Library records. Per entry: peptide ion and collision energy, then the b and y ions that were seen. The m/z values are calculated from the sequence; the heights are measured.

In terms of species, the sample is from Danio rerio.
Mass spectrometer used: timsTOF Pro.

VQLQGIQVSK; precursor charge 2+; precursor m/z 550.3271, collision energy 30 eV
ion at 228.134, 27.3 b2
ion at 234.145, 17.1 y2
ion at 333.213, 44.9 y3
ion at 341.218, 33.2 b3
ion at 461.272, 39.0 y4
ion at 469.277, 4.8 b4
ion at 526.298, 11.2 b5
ion at 574.356, 38.0 y5
ion at 631.377, 38.0 y6
ion at 639.382, 12.3 b6
ion at 759.436, 33.2 y7
ion at 767.441, 4.8 b7
ion at 872.520, 100.0 y8
ion at 1000.579, 11.2 y9

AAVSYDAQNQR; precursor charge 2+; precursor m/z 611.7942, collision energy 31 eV
ion at 329.182, 11.8 b4
ion at 417.220, 38.8 y3
ion at 545.279, 100.0 y4
ion at 616.316, 63.5 y5
ion at 731.343, 29.4 y6
ion at 894.406, 54.1 y7
ion at 981.438, 91.7 y8
ion at 1080.507, 30.6 y9

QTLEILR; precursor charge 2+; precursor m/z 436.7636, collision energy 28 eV
ion at 288.203, 22.4 y2
ion at 401.287, 71.7 y3
ion at 530.330, 100.0 y4
ion at 585.324, 2.5 b5
ion at 643.414, 55.0 y5
ion at 698.408, 5.7 b6
ion at 744.461, 27.1 y6

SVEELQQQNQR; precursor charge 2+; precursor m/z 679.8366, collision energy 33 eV
ion at 303.178, 86.5 y2
ion at 316.150, 46.1 b3
ion at 417.220, 100.0 y3
ion at 445.193, 62.5 b4
ion at 545.279, 60.6 y4
ion at 558.277, 46.1 b5
ion at 673.338, 38.5 y5
ion at 686.336, 29.8 b6
ion at 801.396, 72.1 y6
ion at 814.394, 32.7 b7
ion at 914.480, 22.1 y7
ion at 1043.523, 20.2 y8
ion at 1056.496, 9.6 b9
ion at 1172.565, 9.6 y9

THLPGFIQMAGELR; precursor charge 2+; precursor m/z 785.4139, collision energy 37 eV
ion at 239.114, 44.2 b2
ion at 288.203, 19.1 y2
ion at 352.198, 100.0 b3
ion at 417.246, 13.1 y3
ion at 449.251, 8.1 b4
ion at 474.267, 17.9 y4
ion at 506.272, 9.9 b5
ion at 545.304, 5.4 y5
ion at 653.341, 11.6 b6
ion at 676.345, 17.0 y6
ion at 766.425, 7.8 b7
ion at 804.403, 6.9 y7
ion at 894.483, 6.0 b8
ion at 917.487, 3.0 y8
ion at 1025.524, 2.7 b9
ion at 1064.556, 2.7 y9
ion at 1121.577, 6.9 y10
ion at 1218.630, 8.1 y11
ion at 1282.625, 3.0 b12
ion at 1331.714, 6.6 y12

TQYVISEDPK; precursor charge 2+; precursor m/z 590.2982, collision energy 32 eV
ion at 230.114, 100.0 b2
ion at 244.166, 85.0 y2
ion at 359.193, 25.8 y3
ion at 393.177, 72.0 b3
ion at 488.235, 50.5 y4
ion at 492.245, 55.9 b4
ion at 575.267, 21.5 y5
ion at 605.329, 38.7 b5
ion at 688.351, 57.0 y6
ion at 787.420, 62.4 y7
ion at 821.404, 20.4 b7
ion at 936.431, 10.8 b8
ion at 950.483, 50.5 y8

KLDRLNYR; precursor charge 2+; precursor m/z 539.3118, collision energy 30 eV
ion at 242.186, 58.8 b2
ion at 338.182, 47.1 y2
ion at 357.213, 62.4 b3
ion at 452.225, 42.4 y3
ion at 513.314, 64.7 b4
ion at 565.309, 70.6 y4
ion at 626.398, 48.2 b5
ion at 721.410, 40.0 y5
ion at 740.441, 100.0 b6
ion at 836.437, 25.9 y6
ion at 903.505, 11.8 b7
ion at 949.521, 25.9 y7

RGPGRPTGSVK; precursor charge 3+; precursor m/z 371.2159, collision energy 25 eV
ion at 214.130, 8.3 b2
ion at 262.656, 18.8 b5^2+
ion at 294.671, 17.7 y6^2+
ion at 311.183, 12.5 b3
ion at 333.213, 13.2 y3
ion at 361.706, 20.8 b7^2+
ion at 368.204, 32.3 b4
ion at 390.217, 51.0 b8^2+
ion at 390.235, 11.1 y4
ion at 433.733, 100.0 b9^2+
ion at 483.267, 24.0 b10^2+
ion at 491.282, 4.5 y5
ion at 524.305, 12.2 b5
ion at 588.335, 6.6 y6
ion at 722.406, 20.1 b7
ion at 779.427, 25.0 b8
ion at 866.459, 10.1 b9
ion at 955.532, 3.1 y10

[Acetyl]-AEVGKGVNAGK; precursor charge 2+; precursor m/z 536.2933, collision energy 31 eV
ion at 204.134, 7.5 y2
ion at 243.098, 79.2 b2
ion at 275.171, 62.5 y3
ion at 342.166, 10.0 b3
ion at 389.214, 92.5 y4
ion at 399.187, 22.5 b4
ion at 488.283, 63.3 y5
ion at 527.282, 72.5 b5
ion at 545.304, 100.0 y6
ion at 584.304, 40.8 b6
ion at 673.399, 63.3 y7
ion at 683.372, 10.0 b7
ion at 730.421, 94.2 y8
ion at 797.415, 15.0 b8
ion at 829.489, 15.8 y9
ion at 868.452, 15.0 b9
ion at 958.532, 16.7 y10

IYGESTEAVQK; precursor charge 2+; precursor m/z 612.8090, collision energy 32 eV
ion at 275.171, 57.6 y2
ion at 277.155, 77.8 b2
ion at 334.176, 45.5 b3
ion at 374.240, 100.0 y3
ion at 445.277, 70.7 y4
ion at 463.219, 22.2 b4
ion at 574.320, 40.4 y5
ion at 651.298, 37.4 b6
ion at 675.367, 45.5 y6
ion at 762.399, 91.9 y7
ion at 851.378, 11.1 b8
ion at 891.442, 60.6 y8
ion at 948.463, 75.8 y9
ion at 950.447, 34.4 b9
ion at 1078.505, 24.2 b10
ion at 1111.527, 52.5 y10

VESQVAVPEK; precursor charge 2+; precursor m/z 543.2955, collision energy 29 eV
ion at 229.118, 18.1 b2
ion at 276.155, 25.2 y2
ion at 316.150, 35.8 b3
ion at 373.208, 100.0 y3
ion at 444.209, 36.3 b4
ion at 472.277, 19.5 y4
ion at 543.277, 16.8 b5
ion at 543.314, 30.5 y5
ion at 614.314, 27.9 b6
ion at 642.382, 35.0 y6
ion at 713.383, 19.5 b7
ion at 770.441, 11.9 y7
ion at 857.473, 38.9 y8
ion at 986.515, 13.7 y9

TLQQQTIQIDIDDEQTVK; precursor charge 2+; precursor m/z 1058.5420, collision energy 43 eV
ion at 343.198, 45.2 b3
ion at 347.229, 77.4 y3
ion at 471.256, 100.0 b4
ion at 475.287, 56.0 y4
ion at 599.315, 33.3 b5
ion at 604.330, 22.6 y5
ion at 700.362, 47.6 b6
ion at 719.357, 48.8 y6
ion at 813.446, 27.4 b7
ion at 834.384, 45.2 y7
ion at 941.505, 10.7 b8
ion at 947.468, 40.5 y8
ion at 1054.589, 39.3 b9
ion at 1062.495, 79.8 y9
ion at 1175.579, 22.6 y10
ion at 1303.638, 10.7 y11
ion at 1416.722, 10.7 y12